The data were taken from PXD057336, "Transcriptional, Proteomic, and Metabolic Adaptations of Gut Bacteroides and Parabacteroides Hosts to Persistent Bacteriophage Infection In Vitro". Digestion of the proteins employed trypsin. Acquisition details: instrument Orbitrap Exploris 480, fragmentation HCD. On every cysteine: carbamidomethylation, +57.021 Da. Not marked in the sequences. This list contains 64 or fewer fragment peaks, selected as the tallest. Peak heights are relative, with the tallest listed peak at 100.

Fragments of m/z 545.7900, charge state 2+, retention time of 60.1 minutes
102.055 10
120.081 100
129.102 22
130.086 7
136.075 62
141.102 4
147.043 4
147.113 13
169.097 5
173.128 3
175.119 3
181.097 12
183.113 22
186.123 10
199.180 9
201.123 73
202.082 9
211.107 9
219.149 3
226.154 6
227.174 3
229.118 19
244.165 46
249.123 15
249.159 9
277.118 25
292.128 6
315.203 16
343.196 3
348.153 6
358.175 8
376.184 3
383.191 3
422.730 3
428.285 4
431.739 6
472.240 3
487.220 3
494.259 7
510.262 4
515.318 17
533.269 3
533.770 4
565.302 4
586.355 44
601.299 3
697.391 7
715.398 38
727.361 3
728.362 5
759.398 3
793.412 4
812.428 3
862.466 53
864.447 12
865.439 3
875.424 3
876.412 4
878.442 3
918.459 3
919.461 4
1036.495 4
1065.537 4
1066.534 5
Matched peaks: 147.11 is y1 +K; 244.17 is y2 +P; 315.20 is y3 +A; 428.29 is y4 +L; 515.32 is y5 +S; 586.36 is y6 +A; 715.40 is y7 +E; 862.47 is y8 +F; 431.74 is y8²⁺; 229.12 is b2 +EV; 376.18 is b3 +F; 129.10 is y1-H2O; 130.09 is y1-NH3; 226.15 is y2-H2O; 249.16 is y5-H2O²⁺; 697.39 is y7-H2O; 422.73 is y8-H2O²⁺; 211.11 is b2-H2O; 358.18 is b3-H2O; 487.22 is b4-H2O; 102.06 is a1; 201.12 is a2; 141.10 is internal-AP-CO; 169.10 is internal-AP; 249.12 is internal-FE-CO; 277.12 is internal-FE; 343.20 is internal-ASLA; 348.15 is internal-FEA; 120.08 is immonium F
Assignment: EVFEASLAPK, 99%
Mods: none; Elemental formula: C50H79N11O16; Mass error: -4.7 ppm; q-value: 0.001; Organism: Bacteroides intestinalis; Order not fixed by the main ion series: E1-V2